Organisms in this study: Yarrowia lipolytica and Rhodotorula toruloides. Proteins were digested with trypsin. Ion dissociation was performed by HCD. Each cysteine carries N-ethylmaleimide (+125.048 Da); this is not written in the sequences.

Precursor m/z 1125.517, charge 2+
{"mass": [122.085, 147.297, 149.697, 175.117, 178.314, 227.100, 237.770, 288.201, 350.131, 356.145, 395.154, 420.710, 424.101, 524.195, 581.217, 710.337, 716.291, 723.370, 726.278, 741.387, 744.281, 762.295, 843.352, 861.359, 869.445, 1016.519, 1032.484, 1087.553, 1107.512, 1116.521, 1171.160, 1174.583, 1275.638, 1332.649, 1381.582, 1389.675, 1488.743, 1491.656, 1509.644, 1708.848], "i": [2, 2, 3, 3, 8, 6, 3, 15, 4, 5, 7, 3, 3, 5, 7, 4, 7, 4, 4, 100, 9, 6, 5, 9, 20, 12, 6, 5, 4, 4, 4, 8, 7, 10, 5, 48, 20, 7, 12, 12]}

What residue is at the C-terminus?
R = arginine.

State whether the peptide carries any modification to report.
No, nothing to report.

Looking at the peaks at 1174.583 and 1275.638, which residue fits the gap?
With a residue mass of 101.048, threonine (T) matches the gap of 101.055.

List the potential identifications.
{"EGPEEGYVGGTSAFGAPPGSDLR": 0.99}

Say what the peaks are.
* 175.117 = y1 +R
* 288.201 = y2 +L
* 741.387 = y7
* 869.445 = y9 +GA
* 1016.519 = y10 +F
* 1087.553 = y11 +A
* 1174.583 = y12 +S
* 1275.638 = y13 +T
* 1332.649 = y14 +G
* 1389.675 = y15 +G
* 1488.743 = y16 +V
* 1032.484 = y21++
* 762.295 = b7
* 861.359 = b8 +V
* 1381.582 = b14
* 1509.644 = b16 +GA
* 723.370 = y7-H2O
* 395.154 = b4-H2O
* 524.195 = b5-H2O
* 581.217 = b6-H2O
* 744.281 = b7-H2O
* 843.352 = b8-H2O
* 1116.521 = precursor-H2O++
* 227.100 = internal PE
* 350.131 = internal EGY
* 356.145 = internal PEE

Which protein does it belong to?
Alpha/Beta hydrolase fold (FGENESH: predicted gene_6.120, A0A0K3CFK3, Rhodotorula toruloides), residues 73 to 95.

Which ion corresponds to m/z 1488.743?
The peak at m/z 1488.743 is the ion y16, which here means the last 16 residues (VGGTSAFGAPPGSDLR), charge 1+.